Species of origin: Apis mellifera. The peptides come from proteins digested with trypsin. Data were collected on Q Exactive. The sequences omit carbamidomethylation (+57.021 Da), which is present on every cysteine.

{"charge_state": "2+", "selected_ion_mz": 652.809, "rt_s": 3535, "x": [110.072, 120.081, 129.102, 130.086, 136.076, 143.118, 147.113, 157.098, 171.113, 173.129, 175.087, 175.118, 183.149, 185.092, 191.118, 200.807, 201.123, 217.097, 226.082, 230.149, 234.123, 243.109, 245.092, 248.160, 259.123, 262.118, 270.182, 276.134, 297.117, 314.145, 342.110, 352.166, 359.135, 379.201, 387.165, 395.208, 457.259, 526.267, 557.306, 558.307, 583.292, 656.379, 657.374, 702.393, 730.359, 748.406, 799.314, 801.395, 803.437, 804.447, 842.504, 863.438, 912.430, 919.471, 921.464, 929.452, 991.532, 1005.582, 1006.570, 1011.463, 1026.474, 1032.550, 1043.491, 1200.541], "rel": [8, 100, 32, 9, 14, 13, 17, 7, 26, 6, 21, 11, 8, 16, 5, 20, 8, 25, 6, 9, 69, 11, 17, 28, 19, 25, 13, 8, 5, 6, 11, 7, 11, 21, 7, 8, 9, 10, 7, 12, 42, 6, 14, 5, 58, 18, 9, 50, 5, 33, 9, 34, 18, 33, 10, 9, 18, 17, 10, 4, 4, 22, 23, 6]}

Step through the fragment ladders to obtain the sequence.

With a charge of 2+, the precursor at m/z 652.809 amounts to 1303.603 Da as a neutral molecule.

Beginning at water plus a proton (19.018), read the y ions from the C-terminus:
y1 147.113: +128.095 = K
y2 248.160: +101.047 = T
y3 379.201: +131.041 = M
y4 526.267: +147.066 = F
y5 583.292: +57.025 = G
y6 730.359: +147.067 = F
y7 801.395: +71.036 = A
y8 929.452: +128.057 = Q
y9 1043.491: +114.039 = N
MH+ - last y ion: 261.12 = possibly F + N (order not shown)

These steps get as far as [261.12 Da]NQAFGFMTK, leaving the gaps open.

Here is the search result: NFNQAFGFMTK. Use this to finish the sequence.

- NF: calculated 261.111, observed 261.12
Whole peptide: calculated 1303.602 Da, measured 1303.603.

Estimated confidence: 99%
Marked peaks: imm F = 120.081; a2 = 234.123; y6 = 730.359; y7 = 801.395; y5 = 583.292; y1-H2O = 129.102; y2 = 248.160; b2 = 262.118; y9 = 1043.491; y3 = 379.201; y8-NH3 = 912.430; b2-NH3 = 245.092; y1 = 147.113; internal-NQ = 243.109; b3-NH3 = 359.135; y4 = 526.267; y8 = 929.452; y1-NH3 = 130.086; y2-H2O = 230.149; internal-AFG = 276.134; internal-FGF = 352.166; internal-NQA = 314.145; y9-NH3 = 1026.474